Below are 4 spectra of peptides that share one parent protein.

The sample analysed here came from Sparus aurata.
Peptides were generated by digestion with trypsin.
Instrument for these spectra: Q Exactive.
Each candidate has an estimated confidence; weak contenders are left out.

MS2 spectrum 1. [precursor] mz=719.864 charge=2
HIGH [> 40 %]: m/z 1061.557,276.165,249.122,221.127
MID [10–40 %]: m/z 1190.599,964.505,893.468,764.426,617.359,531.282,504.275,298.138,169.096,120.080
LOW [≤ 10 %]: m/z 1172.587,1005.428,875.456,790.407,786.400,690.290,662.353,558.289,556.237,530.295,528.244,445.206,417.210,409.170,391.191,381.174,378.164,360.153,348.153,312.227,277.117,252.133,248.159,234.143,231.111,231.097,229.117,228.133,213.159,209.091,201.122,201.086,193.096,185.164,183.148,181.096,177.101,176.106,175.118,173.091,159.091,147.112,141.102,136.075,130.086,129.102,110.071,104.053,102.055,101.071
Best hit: TFEPAEFIIDTR
Probability: 99%
Peak labels:
221.127	a2
1061.557	y9
276.165	y2
249.122	b2
764.426	y6
120.080	imm. F
893.468	y7
964.505	y8
617.359	y5
504.275	y4
1190.599	y10
169.096	PA internal
531.282	y9²⁺
298.138	EPA internal
141.102	PA-CO internal
391.191	y3
378.164	b3
445.206	FEPA internal
175.118	y1
201.086	AE internal
277.117	FE internal
102.055	imm. E
558.289	PAEFI internal
1172.587	y10-H2O
348.153	AEF internal
201.122	ID-CO internal
528.244	b5-H2O
875.456	y7-H2O
360.153	b3-H2O
231.111	b2-H2O
229.117	ID internal
173.091	AE-CO internal

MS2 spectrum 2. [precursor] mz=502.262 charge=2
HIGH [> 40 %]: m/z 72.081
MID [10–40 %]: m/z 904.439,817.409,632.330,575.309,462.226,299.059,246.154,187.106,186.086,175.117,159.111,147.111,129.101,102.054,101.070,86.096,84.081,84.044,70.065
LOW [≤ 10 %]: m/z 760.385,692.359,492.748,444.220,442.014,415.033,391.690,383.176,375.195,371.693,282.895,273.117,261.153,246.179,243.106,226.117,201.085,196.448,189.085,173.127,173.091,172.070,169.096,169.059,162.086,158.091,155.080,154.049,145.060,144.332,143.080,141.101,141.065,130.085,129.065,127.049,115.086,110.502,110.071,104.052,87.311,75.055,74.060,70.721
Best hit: VSGQGLSEAR
Probability: 99%
Peak labels:
72.081	imm. V
632.330	y6
159.111	a2
187.106	b2
817.409	y8
462.226	y4
904.439	y9
86.096	imm. L/I
101.070	imm. Q
246.154	y2
84.044	imm. E-H2O
175.117	y1
102.054	imm. E
575.309	y5
186.086	GQ internal
273.117	SGQ internal
145.060	SG internal
226.117	b3-H2O
243.106	GQG internal
371.693	y7-H2O²⁺
169.096	b2-H2O
760.385	y7
201.085	EA internal
158.091	y1-NH3
375.195	y3
173.091	EA-CO internal
127.049	SG-H2O internal
444.220	y4-H2O

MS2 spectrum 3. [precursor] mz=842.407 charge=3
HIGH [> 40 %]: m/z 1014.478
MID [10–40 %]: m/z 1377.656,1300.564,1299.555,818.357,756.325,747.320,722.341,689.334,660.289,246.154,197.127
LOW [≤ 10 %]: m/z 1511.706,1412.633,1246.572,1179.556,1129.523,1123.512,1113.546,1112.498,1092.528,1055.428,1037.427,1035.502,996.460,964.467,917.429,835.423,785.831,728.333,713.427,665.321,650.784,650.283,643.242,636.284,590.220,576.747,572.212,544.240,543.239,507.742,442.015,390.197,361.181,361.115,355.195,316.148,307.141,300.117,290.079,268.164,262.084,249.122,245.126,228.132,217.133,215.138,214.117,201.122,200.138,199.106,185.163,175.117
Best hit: FNDEHIPDSPFIVPVASPSDDAR
Probability: 99%
Peak labels:
1014.478	y10
756.325	b6
818.357	y8
246.154	y2
1300.564	b11+i
1299.555	b11
747.320	y7
660.289	y6
197.127	VP internal
507.742	y10²⁺
1113.546	y11
650.784	b11²⁺+i
1412.633	b12
643.242	b5
1055.428	b9
728.333	a6
175.117	y1
917.429	y9
361.181	y3
576.747	b10²⁺
300.117	PDS internal
650.283	b11²⁺
355.195	PVAS internal
1511.706	b13
1037.427	b9-H2O
217.133	PF-CO internal
996.460	y10-H2O
544.240	PDSPF internal
245.126	PF internal
268.164	PVA internal

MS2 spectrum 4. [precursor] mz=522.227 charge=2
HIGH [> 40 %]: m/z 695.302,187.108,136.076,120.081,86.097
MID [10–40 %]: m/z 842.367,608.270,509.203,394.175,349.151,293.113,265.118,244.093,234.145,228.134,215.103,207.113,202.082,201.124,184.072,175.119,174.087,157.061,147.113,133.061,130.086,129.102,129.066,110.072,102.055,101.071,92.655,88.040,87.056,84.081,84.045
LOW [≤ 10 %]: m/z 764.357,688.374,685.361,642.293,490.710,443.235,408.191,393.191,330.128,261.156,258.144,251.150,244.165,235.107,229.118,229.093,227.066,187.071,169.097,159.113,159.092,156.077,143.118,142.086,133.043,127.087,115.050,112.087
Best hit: NSFSVDC(+57.02)SK
Probability: 99%
Peak labels:
120.081	imm. F
695.302	y6
88.040	imm. D
84.081	imm. K-NH3
174.087	a2
129.102	y1-H2O
394.175	y3
87.056	a1
509.203	y4
147.113	y1
202.082	b2
608.270	y5
130.086	y1-NH3
842.367	y7
349.151	b3
234.145	y2
184.072	b2-H2O
133.043	imm. C(cam)

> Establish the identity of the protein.
Filamin A (flna, A0A671TIY6).